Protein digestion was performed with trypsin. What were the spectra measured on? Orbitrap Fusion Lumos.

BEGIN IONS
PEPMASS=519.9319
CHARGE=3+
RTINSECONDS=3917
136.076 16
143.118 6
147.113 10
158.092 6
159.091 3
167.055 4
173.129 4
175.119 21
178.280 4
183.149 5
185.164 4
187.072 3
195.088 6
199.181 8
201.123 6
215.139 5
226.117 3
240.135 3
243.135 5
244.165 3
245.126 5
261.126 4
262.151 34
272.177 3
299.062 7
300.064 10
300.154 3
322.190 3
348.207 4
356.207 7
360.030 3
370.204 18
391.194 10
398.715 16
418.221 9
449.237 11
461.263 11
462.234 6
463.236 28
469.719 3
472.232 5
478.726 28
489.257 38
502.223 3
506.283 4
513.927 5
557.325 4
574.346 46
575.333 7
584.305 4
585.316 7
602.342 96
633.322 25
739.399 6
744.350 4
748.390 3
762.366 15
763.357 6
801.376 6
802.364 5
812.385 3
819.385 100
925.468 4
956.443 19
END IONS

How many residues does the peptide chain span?
The peptide has 13 residues.

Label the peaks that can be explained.
158.09: y(1)-17 | 175.12: y(1) | 187.07: GE internal | 195.09: HG internal | 215.14: EL-28 internal | 243.14: EL internal | 245.13: y(2)-17 | 262.15: y(2) | 300.15: GEL internal | 322.19: ALH internal | 370.20: b(6)(2+) | 391.19: y(3) | 398.72: b(7)(2+) | 418.22: b(3) | 461.26: a(4) | 463.24: b(8)(2+) | 469.72: y(8)-18(2+) | 472.23: b(4)-17 | 478.73: y(8)(2+) | 489.26: b(4) | 502.22: y(4)-18 | 513.93: precursor-18(3+) | 574.35: a(5) | 584.31: b(10)(2+) | 585.32: b(5)-17 | 602.34: b(5) | 633.32: y(5) | 739.40: b(6) | 744.35: y(6)-18 | 762.37: y(6) | 801.38: y(7)-18 | 802.36: y(7)-17 | 819.39: y(7) | 925.47: b(8) | 956.44: y(8)

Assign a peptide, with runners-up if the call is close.
RFNALHGELEESR
Probability correct: 0.99

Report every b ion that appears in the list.
b3, b4, b5, b6, b7, b8 and b10.

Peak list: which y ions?
y1, y2, y3, y5, y6, y7 and y8.

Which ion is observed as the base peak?
What appears at m/z 819.385 is y(7), namely the last 7 residues (GELEESR), charge 1+.